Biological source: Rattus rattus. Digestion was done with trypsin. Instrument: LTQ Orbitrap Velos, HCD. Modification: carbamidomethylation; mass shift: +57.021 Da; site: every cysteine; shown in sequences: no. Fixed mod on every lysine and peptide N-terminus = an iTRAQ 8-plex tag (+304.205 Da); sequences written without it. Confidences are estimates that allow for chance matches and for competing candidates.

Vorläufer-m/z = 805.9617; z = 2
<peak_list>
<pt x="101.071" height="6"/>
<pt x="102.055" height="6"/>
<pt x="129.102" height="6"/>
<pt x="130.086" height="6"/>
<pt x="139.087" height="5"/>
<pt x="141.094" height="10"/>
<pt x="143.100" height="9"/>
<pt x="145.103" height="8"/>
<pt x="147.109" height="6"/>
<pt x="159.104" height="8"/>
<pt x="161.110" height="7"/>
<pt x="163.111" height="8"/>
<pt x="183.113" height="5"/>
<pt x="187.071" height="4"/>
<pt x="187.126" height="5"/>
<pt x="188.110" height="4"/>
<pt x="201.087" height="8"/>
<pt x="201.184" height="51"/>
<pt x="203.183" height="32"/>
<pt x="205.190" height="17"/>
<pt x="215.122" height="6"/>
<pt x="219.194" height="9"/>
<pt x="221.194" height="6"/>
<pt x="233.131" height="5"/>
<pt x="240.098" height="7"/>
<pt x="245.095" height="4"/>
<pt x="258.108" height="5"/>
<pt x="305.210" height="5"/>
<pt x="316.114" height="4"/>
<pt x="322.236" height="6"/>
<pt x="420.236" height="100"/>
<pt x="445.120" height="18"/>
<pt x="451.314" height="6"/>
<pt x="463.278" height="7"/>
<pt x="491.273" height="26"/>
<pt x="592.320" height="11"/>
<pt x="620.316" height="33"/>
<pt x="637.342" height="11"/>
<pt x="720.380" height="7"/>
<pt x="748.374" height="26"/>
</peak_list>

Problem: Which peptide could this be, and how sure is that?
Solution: DAEQVAELK
ID confidence: 0.99

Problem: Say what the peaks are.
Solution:
imm Q	101.071
imm E	102.055
int(AE)	201.087
int(EQ-H2O)	240.098
int(EQ)	258.108
intact tag	305.210
b1	420.236
y1	451.314
a2	463.278
b2	491.273
a3	592.320
b3	620.316
a4	720.380
b4	748.374

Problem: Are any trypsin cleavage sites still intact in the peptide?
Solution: No, none.

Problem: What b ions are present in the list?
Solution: b1, b2, b3 and b4.

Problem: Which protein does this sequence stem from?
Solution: General vesicular transport factor p115 (Uso1, P41542, Rattus norvegicus), residues 783 to 791.